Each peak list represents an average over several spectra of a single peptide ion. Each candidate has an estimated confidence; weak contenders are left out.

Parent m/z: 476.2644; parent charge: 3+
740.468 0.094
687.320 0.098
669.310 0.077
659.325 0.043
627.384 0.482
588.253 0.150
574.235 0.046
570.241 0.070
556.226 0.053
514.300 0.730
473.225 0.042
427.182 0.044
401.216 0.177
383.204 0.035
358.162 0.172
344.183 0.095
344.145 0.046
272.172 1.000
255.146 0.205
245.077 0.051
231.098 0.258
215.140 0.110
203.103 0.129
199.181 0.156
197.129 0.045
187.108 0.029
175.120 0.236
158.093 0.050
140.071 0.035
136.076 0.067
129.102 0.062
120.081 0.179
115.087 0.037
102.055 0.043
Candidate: TEIEDVLILEPR, firm, 99%
Mods: none
Monoisotopic mass: 1425.7715 Da
Source protein: dTDP-4-dehydrorhamnose 3,5-epimerase (rfbC, P37745)
Protein positions: 6-17
Stretches of unproven order: T1-E2
Marked peaks:
- 272.17: y2
- 514.30: y4
- 627.38: y5
- 231.10: b2
- 175.12: y1
- 255.15: y2-NH3
- 401.22: y3
- 358.16: int IED
- 588.25: b5
- 203.10: a2
- 687.32: b6
- 344.18: b3
- 740.47: y6
- 669.31: b6-H2O
- 570.24: b5-H2O
- 245.08: int ED
- 158.09: y1-NH3
- 344.15: int EDV
- 659.33: a6
- 102.06: Imm-E
- 473.23: b4
- 383.20: y3-H2O

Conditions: The sample was prepared from Escherichia coli. Frag. method: HCD.